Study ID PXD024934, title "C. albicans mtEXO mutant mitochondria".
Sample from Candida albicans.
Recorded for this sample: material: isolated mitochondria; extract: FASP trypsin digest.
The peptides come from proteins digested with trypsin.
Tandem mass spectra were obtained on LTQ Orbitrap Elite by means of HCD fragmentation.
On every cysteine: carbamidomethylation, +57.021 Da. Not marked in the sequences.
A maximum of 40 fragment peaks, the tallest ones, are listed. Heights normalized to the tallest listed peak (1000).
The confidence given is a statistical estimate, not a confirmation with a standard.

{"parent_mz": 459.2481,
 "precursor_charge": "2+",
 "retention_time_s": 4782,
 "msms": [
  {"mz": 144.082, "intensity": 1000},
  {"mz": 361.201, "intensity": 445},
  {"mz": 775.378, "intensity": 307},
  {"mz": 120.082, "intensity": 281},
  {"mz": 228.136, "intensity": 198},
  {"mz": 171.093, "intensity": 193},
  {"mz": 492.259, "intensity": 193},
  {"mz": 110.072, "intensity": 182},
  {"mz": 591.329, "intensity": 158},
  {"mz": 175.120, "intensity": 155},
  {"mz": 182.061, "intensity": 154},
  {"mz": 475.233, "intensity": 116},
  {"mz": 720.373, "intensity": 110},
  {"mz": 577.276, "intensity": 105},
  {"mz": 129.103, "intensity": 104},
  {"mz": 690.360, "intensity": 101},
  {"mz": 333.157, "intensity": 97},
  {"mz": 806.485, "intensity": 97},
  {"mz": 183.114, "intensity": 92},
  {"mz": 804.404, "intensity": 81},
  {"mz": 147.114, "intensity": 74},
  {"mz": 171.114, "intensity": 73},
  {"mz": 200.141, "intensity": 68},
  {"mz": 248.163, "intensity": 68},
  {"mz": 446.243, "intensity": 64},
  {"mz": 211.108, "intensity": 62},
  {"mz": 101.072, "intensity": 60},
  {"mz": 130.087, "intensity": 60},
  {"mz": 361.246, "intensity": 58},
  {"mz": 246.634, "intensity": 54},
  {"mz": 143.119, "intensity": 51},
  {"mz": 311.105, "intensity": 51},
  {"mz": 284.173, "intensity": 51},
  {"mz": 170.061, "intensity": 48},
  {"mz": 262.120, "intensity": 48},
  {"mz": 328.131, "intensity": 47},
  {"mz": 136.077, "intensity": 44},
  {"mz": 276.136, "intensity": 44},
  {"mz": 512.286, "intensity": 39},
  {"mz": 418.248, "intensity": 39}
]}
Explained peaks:
175.120,y1
361.201,y2
577.276,y4
690.360,y5
804.404,y6
228.136,b2
211.108,b2-NH3
200.141,a2
Assignment: LNITDWR (prob. 0.99)
Chemical formula: C41H64N12O12 | Backbone bonds with an ion: 5 of 6 | Protein match: ATP-dependent 6-phosphofructokinase (PFK2, Q5AGZ8) | Location: 81-87 | Taxon: Candida albicans | Precursor neutral mass: 916.482 Da | Order taken from the database: T4-D5